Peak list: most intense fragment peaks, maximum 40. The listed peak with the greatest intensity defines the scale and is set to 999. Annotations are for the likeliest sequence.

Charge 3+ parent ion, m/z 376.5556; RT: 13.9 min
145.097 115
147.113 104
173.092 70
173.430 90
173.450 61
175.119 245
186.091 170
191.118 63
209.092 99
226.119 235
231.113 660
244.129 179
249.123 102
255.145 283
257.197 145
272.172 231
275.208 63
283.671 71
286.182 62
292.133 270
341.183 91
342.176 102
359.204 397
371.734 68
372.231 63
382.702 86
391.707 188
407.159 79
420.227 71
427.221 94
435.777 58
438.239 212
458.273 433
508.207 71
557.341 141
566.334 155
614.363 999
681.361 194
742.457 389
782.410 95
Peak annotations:
y_1: 175.12
y_2: 272.17
y_3: 359.20
y_4: 458.27
y_5: 557.34
y_6: 614.36
y_7: 742.46
y_7++: 371.73
y_8++: 435.78
y_2-NH3: 255.15
y_3-NH3: 342.18
int. DK: 244.13
int. KK: 257.20
Peptide call: AADKKGVVSPR
Match confidence: 0.99
Chemical formula: C48H86N16O15
Calculated monoisotopic mass: 1126.6459 Da
Precursor mass error: -0.8 ppm
Share of listed intensity explained: 50%
Species: Clostridioides difficile
Order taken from the database: A1-D3

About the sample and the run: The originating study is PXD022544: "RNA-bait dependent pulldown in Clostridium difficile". The sample comes from Clostridioides difficile 630. Sample details: strain: 630; material: cell lysate; extract: RNA-bait pull-down eluate (streptavidin beads). Protease: trypsin. Measured on Orbitrap Fusion (HCD).